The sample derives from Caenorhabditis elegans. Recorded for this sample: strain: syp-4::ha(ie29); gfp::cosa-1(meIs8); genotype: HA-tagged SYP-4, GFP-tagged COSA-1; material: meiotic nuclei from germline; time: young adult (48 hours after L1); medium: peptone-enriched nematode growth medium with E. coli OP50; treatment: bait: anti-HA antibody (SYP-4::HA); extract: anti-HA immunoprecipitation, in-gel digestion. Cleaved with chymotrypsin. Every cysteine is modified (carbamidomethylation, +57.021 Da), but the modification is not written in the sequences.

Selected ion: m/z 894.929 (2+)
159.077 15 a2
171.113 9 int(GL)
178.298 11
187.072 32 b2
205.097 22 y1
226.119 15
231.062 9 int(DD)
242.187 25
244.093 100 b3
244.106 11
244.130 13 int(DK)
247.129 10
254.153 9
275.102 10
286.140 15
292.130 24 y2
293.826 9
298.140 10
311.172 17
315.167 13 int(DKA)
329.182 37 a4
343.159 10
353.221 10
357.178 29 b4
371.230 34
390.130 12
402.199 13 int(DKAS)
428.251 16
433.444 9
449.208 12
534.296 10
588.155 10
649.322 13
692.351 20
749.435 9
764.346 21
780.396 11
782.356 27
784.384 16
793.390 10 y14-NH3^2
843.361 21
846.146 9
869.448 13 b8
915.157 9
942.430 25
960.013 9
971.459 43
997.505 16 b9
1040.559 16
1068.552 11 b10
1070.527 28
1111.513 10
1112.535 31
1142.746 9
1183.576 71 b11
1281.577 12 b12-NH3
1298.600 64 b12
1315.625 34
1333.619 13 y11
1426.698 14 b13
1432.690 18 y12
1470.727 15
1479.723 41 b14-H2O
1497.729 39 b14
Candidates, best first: {"GEGLVEQRQADDKASW": 0.99}
PTMs: none
Chemical formula: C75H117N23O28
Share of listed intensity explained: 50%
Bonds covered: 12 of 15
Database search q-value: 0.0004
Stretches of unproven order: G1-E2, E6-R8